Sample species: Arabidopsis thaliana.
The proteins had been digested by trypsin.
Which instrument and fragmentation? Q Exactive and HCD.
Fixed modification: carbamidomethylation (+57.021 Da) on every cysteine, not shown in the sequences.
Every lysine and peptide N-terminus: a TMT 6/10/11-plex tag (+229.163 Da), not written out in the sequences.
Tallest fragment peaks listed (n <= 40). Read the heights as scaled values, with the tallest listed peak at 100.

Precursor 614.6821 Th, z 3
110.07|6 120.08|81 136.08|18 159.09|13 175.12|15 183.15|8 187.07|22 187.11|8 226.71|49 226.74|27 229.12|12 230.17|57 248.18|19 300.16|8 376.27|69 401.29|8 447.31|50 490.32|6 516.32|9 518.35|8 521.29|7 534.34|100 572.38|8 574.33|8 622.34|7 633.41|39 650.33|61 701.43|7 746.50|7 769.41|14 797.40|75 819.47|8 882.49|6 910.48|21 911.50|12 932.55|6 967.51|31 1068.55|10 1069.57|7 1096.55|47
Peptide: SFGEFLGELVSAK (0.99)
PTMs: only the fixed ones
Elemental formula: C80[13C]8H138N16[15N]2O24
Error: -5.2 ppm
Explained intensity: 76%
Backbone bonds with an ion: 10 of 12
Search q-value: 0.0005
Measured neutral mass: 1841.024 Da
Specificity: one end was not made by the enzyme
Stretches of unproven order: S1-G3
Peak identities: 120.08 (Imm-F) | 187.07 (internal GE) | 187.11 (internal VS) | 230.17 (whole tag) | 300.16 (internal LGE) | 376.27 (y1+) | 447.31 (y2+) | 521.29 (b3+) | 534.34 (y3+) | 622.34 (a4+) | 633.41 (y4+) | 650.33 (b4+) | 746.50 (y5+) | 769.41 (a5+) | 797.40 (b5+) | 882.49 (a6+) | 910.48 (b6+) | 911.50 (b6+ iso1) | 932.55 (y7+) | 967.51 (b7+) | 1068.55 (a8+) | 1096.55 (b8+)